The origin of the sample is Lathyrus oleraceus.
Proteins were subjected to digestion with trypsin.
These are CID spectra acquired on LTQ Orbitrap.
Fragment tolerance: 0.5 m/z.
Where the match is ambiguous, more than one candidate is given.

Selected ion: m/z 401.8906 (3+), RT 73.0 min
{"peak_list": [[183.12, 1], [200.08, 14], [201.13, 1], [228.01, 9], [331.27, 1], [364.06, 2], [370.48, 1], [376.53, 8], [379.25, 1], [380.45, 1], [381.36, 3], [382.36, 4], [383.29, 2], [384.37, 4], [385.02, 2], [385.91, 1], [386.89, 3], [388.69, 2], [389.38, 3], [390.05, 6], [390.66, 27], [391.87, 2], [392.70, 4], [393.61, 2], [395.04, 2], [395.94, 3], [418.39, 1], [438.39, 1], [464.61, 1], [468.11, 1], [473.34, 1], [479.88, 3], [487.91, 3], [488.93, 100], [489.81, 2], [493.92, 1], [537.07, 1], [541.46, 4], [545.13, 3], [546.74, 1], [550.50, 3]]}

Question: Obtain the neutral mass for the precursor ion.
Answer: 1202.650 Da, which is the difference m/z − 1.00728 multiplied by 3.

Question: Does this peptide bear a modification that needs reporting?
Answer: Nope.

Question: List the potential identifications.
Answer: NITKEEASAIK
Confidence: strong

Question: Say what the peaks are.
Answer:
  488.93 y9 2+
  228.01 b2
  200.08 a2

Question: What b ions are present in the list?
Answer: b2.

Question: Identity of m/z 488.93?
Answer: It is y9 2+ at m/z 488.93: the last 9 residues (TKEEASAIK), charge 2+.

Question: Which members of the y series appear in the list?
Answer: y9.